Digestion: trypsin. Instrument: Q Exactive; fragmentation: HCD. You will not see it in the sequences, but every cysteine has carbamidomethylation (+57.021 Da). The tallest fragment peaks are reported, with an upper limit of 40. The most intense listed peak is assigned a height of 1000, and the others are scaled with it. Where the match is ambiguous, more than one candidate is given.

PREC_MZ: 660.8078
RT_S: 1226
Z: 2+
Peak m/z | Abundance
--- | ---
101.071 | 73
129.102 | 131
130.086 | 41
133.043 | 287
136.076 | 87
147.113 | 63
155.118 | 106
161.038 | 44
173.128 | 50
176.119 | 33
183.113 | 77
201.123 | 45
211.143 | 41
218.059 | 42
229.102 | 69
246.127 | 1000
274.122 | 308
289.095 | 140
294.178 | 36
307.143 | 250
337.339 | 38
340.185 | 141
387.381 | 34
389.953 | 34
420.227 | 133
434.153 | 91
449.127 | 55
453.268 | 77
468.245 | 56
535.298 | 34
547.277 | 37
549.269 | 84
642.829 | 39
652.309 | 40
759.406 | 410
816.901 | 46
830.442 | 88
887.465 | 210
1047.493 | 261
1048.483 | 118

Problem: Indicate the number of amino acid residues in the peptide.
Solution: Its length is 11 residues.

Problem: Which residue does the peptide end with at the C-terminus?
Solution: That is lysine (K).

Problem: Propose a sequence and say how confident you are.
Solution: CLCGAPLEICK, probability 99%

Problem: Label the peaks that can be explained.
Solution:
ion	m/z
a2	246.13
y6	759.41
b2	274.12
a1	133.04
y9	1047.49
y2	307.14
y8	887.47
int(PLE)	340.19
int(CGA)	289.10
y3	420.23
y1-18	129.10
b3	434.15
y7	830.44
y4	549.27
int(PLEI)	453.27
y1	147.11
int(CG)	218.06
int(PL)	211.14
y1-17	130.09